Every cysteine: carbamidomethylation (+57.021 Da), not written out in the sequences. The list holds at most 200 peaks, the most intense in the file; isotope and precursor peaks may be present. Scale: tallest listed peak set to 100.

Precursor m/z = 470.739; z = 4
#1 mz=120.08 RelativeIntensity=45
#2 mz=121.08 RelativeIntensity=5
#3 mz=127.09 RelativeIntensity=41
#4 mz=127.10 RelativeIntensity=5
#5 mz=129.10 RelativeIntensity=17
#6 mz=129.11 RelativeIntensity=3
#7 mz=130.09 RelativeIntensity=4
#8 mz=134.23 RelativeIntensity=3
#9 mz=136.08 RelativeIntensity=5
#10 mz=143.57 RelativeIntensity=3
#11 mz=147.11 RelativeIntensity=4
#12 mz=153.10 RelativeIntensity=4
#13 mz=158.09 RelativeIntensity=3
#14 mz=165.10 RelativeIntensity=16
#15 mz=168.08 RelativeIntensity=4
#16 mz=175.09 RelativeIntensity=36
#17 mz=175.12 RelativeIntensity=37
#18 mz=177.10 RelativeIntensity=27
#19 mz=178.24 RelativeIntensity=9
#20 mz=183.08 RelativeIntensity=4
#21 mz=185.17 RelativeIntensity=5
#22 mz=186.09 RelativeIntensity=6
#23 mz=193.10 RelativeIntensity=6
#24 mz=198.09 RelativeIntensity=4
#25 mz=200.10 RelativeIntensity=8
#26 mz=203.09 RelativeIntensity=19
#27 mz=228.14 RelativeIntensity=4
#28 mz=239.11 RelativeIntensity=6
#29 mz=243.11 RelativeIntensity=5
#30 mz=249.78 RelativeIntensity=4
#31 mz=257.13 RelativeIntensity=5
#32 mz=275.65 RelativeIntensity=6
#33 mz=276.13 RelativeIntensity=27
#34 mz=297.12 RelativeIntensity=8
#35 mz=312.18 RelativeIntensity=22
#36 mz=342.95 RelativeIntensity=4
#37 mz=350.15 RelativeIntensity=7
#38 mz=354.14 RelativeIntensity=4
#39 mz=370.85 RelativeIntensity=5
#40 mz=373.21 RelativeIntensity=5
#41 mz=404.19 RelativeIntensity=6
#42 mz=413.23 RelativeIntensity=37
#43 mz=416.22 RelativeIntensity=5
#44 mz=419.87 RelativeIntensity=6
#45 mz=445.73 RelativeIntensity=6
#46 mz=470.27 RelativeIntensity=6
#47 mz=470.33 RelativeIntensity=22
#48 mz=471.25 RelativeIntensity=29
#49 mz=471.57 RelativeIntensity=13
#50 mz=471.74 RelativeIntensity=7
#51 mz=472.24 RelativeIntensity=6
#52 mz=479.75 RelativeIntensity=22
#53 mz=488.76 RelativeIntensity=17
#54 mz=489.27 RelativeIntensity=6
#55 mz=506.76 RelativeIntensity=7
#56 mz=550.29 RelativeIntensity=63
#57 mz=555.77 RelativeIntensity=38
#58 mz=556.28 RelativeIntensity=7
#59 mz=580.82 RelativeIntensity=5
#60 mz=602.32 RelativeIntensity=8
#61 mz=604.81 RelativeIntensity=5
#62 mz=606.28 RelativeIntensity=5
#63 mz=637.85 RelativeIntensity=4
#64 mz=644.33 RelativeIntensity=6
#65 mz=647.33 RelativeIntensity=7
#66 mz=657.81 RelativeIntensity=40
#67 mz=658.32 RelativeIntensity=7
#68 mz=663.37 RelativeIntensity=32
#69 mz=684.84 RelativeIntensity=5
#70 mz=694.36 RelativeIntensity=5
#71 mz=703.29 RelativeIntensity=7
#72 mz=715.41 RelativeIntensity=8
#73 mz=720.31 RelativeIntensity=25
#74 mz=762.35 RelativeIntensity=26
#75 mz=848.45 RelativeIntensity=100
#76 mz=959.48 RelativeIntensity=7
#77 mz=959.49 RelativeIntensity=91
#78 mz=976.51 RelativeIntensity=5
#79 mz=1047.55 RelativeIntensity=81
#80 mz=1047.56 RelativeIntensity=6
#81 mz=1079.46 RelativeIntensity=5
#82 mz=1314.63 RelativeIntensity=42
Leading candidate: AMFQQNLAQGQIHTHR
Confidence in the match: firm, 99%
Could also be: none close
PTMs: none; Molecular formula: C80H126N28O23S; Calculated mass: 1878.9271 Da; Backbone bonds with an ion: 12 of 15; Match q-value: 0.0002; Organism: Trichoplusia ni; Observed mass: 1878.927 Da; Order not fixed by the main ion series: A1-M2, G10-Q11
Assigned peaks: immonium F 120.08, immonium F isotope 121.08, immonium R 129.11, y1-NH3 158.09, a2 175.09, y1 175.12, internal-QG 186.09, internal-AQ 200.10, b2 203.09, internal-NL 228.14, internal-HT 239.11, internal-QN 243.11, internal-QQ 257.13, y4++ 275.65, internal-FQ 276.13, y2 312.18, b3 350.15, internal-FQQ 404.19, y3 413.23, y8-H2O++ 479.75, y8++ 488.76, y4 550.29, y10++ 580.82, b5 606.28, y11++ 637.85, y5 663.37, b6-NH3 703.29, b6 720.31, y7 848.45, y8-NH3 959.48, y8 976.51, y9 1047.55

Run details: The study's record names Spodoptera frugiperda and Trichoplusia ni. Recorded for this sample: strain: High Five; material: cells; extract: tryptic peptides, high pH reversed-phase prefractionated; method: MaxQuant Andromeda peak list, HCD FTMS. The peptides result from digestion with trypsin. Fragment m/z values are singly charged equivalents where a charge could be assigned, and as recorded otherwise.